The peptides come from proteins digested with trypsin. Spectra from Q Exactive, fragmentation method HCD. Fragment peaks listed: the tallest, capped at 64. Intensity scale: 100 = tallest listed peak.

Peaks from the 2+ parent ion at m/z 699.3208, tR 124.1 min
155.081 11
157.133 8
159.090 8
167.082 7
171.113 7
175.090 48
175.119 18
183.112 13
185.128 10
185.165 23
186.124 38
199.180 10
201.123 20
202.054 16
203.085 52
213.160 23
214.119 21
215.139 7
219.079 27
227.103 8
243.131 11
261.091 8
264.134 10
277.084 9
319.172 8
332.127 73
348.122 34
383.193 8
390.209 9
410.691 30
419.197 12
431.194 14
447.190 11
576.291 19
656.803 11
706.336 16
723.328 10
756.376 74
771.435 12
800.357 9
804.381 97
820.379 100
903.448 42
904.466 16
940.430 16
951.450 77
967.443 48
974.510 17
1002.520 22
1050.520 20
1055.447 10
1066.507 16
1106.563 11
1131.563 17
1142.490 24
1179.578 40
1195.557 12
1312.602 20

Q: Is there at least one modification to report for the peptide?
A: Yes, it is modified: oxidation on M7.

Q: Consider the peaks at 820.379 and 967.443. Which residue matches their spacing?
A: That is a gap of 147.064, so it matches phenylalanine (F) (residue mass 147.068).

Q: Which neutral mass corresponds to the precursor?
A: The m/z less the proton mass (1.00728), all multiplied by 2, is 1396.627 Da.

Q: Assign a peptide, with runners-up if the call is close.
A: AMEVFPM(+15.99)WAGSR
ID confidence: high, 98%
Runners-up: nothing close

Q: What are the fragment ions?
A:
imm W	159.090
a2	175.090
y1	175.119
b2	203.085
y3	319.172
b3	332.127
y4	390.209
y7^2+	410.691
b4	431.194
y5	576.291
y6	723.328
y7-CH4SO	756.376
y7	820.379
y8-CH4SO	903.448
y8	967.443
y9-CH4SO	1002.520
y9	1066.507
y10-CH4SO	1131.563
y10	1195.557

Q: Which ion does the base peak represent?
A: Identity of m/z 820.379: y7 - the last 7 residues (PMWAGSR), charge 1+.

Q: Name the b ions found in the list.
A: b2, b3 and b4.

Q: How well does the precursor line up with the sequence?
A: Computed m/z 699.3207, giving +0.2 ppm error.

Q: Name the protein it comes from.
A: Ferredoxin oxidoreductase alpha subunit (forA1, O67254), residues 116 to 127.